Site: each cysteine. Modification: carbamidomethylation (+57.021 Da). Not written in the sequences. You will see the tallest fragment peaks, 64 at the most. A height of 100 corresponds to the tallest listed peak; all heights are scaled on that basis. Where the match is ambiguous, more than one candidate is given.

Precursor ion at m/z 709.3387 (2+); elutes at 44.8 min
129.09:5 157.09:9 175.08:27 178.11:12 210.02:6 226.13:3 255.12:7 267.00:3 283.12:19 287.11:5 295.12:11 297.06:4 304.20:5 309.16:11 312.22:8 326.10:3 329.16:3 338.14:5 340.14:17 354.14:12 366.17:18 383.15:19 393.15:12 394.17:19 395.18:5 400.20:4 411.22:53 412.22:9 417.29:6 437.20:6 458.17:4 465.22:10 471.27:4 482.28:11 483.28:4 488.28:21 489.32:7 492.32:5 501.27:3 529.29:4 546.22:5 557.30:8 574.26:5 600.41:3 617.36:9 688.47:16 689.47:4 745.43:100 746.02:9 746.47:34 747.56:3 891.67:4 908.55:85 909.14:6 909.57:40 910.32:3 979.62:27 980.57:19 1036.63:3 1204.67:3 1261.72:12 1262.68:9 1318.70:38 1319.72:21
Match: VGGN[Ammonia-loss]AGAYGAEALER
Match probability: 70%
Not ruled out: other (30%)
Explained peaks: [(175.08, "y1"), (304.20, "y2"), (417.29, "y3"), (488.28, "y4"), (617.36, "y5"), (688.47, "y6"), (745.43, "y7"), (908.55, "y8"), (979.62, "y9"), (1036.63, "y10"), (1204.67, "y12"), (1261.72, "y13"), (1318.70, "y14"), (157.09, "b2"), (471.27, "y4-NH3"), (600.41, "y5-NH3"), (492.32, "b7-H2O"), (129.09, "a2"), (411.22, "a6"), (482.28, "a7"), (489.32, "y4 iso1"), (689.47, "y6 iso1"), (980.57, "y9 iso1"), (1262.68, "y13 iso1"), (1319.72, "y14 iso1")]

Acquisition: The proteins underwent trypsin digestion. Fragmentation was done with HCD. Fragments were measured at unit resolution, so match them within 0.5 m/z.